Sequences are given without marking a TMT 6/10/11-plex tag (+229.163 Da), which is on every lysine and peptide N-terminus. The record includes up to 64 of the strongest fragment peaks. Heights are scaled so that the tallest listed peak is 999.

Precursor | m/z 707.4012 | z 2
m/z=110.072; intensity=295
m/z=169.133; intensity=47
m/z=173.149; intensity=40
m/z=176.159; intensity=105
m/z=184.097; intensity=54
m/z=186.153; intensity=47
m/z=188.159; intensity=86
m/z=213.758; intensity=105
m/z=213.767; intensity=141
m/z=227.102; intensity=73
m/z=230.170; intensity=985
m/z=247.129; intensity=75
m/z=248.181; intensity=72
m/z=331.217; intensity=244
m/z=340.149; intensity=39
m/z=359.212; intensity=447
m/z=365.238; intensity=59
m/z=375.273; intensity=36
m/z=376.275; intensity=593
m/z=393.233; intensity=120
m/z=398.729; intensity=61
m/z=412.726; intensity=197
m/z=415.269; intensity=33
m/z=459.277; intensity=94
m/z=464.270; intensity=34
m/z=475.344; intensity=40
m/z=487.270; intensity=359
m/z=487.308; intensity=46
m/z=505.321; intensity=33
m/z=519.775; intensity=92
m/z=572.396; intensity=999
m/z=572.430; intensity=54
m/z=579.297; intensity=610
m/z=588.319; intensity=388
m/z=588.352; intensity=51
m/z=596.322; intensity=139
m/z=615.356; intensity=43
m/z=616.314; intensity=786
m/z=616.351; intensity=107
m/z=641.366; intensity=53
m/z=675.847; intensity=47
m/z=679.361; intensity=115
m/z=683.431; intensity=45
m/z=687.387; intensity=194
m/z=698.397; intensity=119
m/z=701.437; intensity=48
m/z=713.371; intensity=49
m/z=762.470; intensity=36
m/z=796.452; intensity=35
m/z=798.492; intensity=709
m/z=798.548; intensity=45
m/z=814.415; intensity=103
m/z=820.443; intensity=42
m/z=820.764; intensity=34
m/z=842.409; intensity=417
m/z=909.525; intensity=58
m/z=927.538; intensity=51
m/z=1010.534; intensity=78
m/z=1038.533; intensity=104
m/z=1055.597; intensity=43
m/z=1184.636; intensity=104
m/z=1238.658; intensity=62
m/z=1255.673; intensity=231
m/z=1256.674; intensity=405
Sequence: EQEPEPVK - very high
Calculated mass: 1412.7917 Da | Precursor error: -2.7 ppm | Cleavages seen: 7 of 7 | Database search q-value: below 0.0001 | Source protein: Protein phosphatase 1 regulatory subunit 3A (PPP1R3A, A0A5F5Q4B8) | Location: 237-244
Annotation:
- y3, 572.396
- intact tag, 230.170
- b3, 616.314
- y5, 798.492
- y1, 376.275
- b1, 359.212
- b5, 842.409
- a3, 588.319
- b2, 487.270
- a1, 331.217
- parent-H2O 2+, 698.397
- b7, 1038.533
- a5, 814.415
- a2, 459.277
- a7, 1010.534
- internal-EP, 227.102
- y6-H2O, 909.525
- y6, 927.538
- b4, 713.371
- y4, 701.437
- y4-H2O, 683.431
- y7, 1055.597
- y2, 475.344
- y6 2+, 464.270

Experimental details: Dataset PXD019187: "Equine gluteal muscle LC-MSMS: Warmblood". The sample originates from Equus caballus. Experimental condition: strain: Warmblood; material: gluteus medius muscle; mixed groups: myofibrillar myopathy and control horses in one TMT10 set; extract: RIPA buffer protein extract, tryptic peptides. Digested with trypsin. Instrument = Q Exactive HF.